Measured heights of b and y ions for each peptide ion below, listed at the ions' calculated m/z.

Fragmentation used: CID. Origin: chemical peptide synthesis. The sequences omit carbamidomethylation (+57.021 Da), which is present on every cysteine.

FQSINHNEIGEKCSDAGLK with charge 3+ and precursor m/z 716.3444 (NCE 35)
260.20 2 y2
276.13 9 b2
317.22 1 y3
363.17 3 b3
388.26 23 y4
439.72 3 y8(2+)
503.28 1 y5
504.24 1 y9(2+)
532.76 3 y10(2+)
542.26 1 b9(2+)
589.30 24 y11(2+)
590.31 6 y6
653.82 2 y12(2+)
699.34 20 b12(2+)
710.84 1 y13(2+)
727.35 2 b6
750.35 10 y7
779.37 11 y14(2+)
836.39 21 y15(2+)
878.44 3 y8
880.39 39 b15(2+)
892.93 13 y16(2+)
936.45 100 y17(2+)
944.42 2 b17(2+)
970.44 10 b8
1000.96 7 b18(2+)
1007.48 2 y9
1064.50 6 y10
1083.52 5 b9
1269.59 4 b11

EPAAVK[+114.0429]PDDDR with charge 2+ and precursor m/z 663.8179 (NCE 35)
290.15 10 y2
405.17 5 y3
430.20 2 y6(2+)
468.25 4 b5
479.73 5 y7(2+)
515.25 8 y8(2+)
520.20 4 y4
550.77 11 y9(2+)
599.30 9 y10(2+)
617.25 100 y5
710.38 7 b6
807.44 2 b7
859.39 41 y6
922.46 1 b8
958.46 10 y7
1029.50 2 y8
1037.49 5 b9
1152.52 1 b10

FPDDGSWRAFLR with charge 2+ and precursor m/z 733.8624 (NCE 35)
435.27 1 y3
475.18 4 b4
496.77 100 y8(2+)
506.31 5 y4
554.29 43 y9(2+)
611.80 18 y10(2+)
646.81 1 b11(2+)
660.33 4 y11(2+)
961.42 2 b8
992.54 4 y8
1292.61 4 b11

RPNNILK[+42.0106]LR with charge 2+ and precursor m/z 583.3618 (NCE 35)
175.12 19 y1
254.16 8 b2
288.20 6 y2
354.71 1 b6(2+)
368.20 5 b3
439.76 17 b7(2+)
458.31 10 y3
482.25 11 b4
496.31 10 b8(2+)
505.31 19 y8(2+)
571.39 22 y4
595.33 11 b5
684.48 18 y5
708.42 58 b6
798.52 19 y6
878.52 60 b7
912.56 22 y7
991.60 60 b8
1009.62 100 y8

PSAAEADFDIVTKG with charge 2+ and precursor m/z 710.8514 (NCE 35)
204.13 3 y2
256.13 11 b3
305.18 22 y3
327.17 16 b4
404.25 29 y4
447.73 9 y8(2+)
456.21 23 b5
483.25 2 y9(2+)
517.33 32 y5
527.25 31 b6
547.77 3 y10(2+)
583.29 4 y11(2+)
618.81 31 y12(2+)
632.36 20 y6
642.27 67 b7
662.33 11 y13(2+)
673.34 56 b13(2+)
779.43 50 y7
789.34 13 b8
894.46 58 y8
904.37 38 b9
965.49 100 y9
1017.45 31 b10
1094.54 59 y10
1116.52 46 b11
1165.57 38 y11
1217.57 35 b12
1236.61 42 y12
1323.64 19 y13

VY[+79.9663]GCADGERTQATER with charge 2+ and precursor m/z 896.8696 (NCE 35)
343.11 5 b2
405.21 4 y3
476.25 3 y4
524.26 37 y9(2+)
560.16 1 b4
581.78 5 y10(2+)
604.30 7 y5
617.29 4 y11(2+)
631.19 2 b5
697.31 3 y12(2+)
705.35 7 y6
725.82 16 y13(2+)
746.22 19 b6
803.24 2 b7
809.81 1 b14(2+)
847.34 100 y14(2+)
861.45 10 y7
932.29 2 b8
1047.52 36 y9
1088.39 6 b9
1162.54 1 y10
1189.43 1 b10
1317.49 3 b11
1388.53 6 b12
1618.62 3 b14

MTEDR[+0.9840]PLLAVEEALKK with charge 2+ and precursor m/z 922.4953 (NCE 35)
362.14 2 b3
388.29 2 y3
459.33 2 y4
477.16 10 b4
500.81 7 y9(2+)
588.37 3 y5
605.87 4 y11(2+)
634.25 6 b5
684.42 14 y12(2+)
717.41 7 y6
741.93 7 y13(2+)
806.45 4 y14(2+)
816.48 7 y7
856.98 3 y15(2+)
887.52 20 y8
957.47 2 b8
1000.60 8 y9
1113.69 3 y10
1127.58 2 b10
1210.74 100 y11
1367.83 4 y12
1456.70 1 b13
1482.85 1 y13
1569.78 2 b14
1611.90 1 y14

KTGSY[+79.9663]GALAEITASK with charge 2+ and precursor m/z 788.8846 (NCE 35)
230.15 5 b2
234.14 7 y2
287.17 2 b3
305.18 13 y3
360.20 28 y7(2+)
373.15 4 b7(2+)
374.20 2 b4
406.23 44 y4
416.74 2 y8(2+)
429.69 1 b8(2+)
465.21 2 b9(2+)
519.31 44 y5
529.73 8 b10(2+)
586.27 5 b11(2+)
602.29 2 y11(2+)
617.23 6 b5
636.80 10 b12(2+)
645.80 5 y12(2+)
648.36 38 y6
672.32 4 b13(2+)
674.25 11 b6
715.83 41 b14(2+)
719.39 52 y7
724.84 55 y14(2+)
745.29 17 b7
832.48 32 y8
858.38 28 b8
903.51 10 y9
929.41 30 b9
960.54 32 y10
1058.46 44 b10
1171.54 41 b11
1203.57 15 y11
1272.59 13 b12
1290.60 16 y12
1343.62 21 b13
1347.62 100 y13
1430.66 27 b14
1448.67 29 y14

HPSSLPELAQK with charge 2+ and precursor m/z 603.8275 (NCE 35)
235.12 65 b2
459.29 12 y4
535.30 100 y10(2+)
685.39 24 y6
748.36 6 b7
885.50 18 y8
972.54 88 y9
1069.59 18 y10

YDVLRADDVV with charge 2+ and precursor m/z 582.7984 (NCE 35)
217.15 4 y2
279.10 12 b2
332.18 2 y3
378.17 10 b3
417.21 2 b7(2+)
443.75 4 y8(2+)
447.21 2 y4
474.72 37 b8(2+)
491.25 7 b4
501.27 8 y9(2+)
518.25 9 y5
524.26 100 b9(2+)
647.35 18 b5
674.35 18 y6
718.39 8 b6
787.43 14 y7
833.42 15 b7
886.50 16 y8
948.44 42 b8
1001.53 2 y9
1047.51 49 b9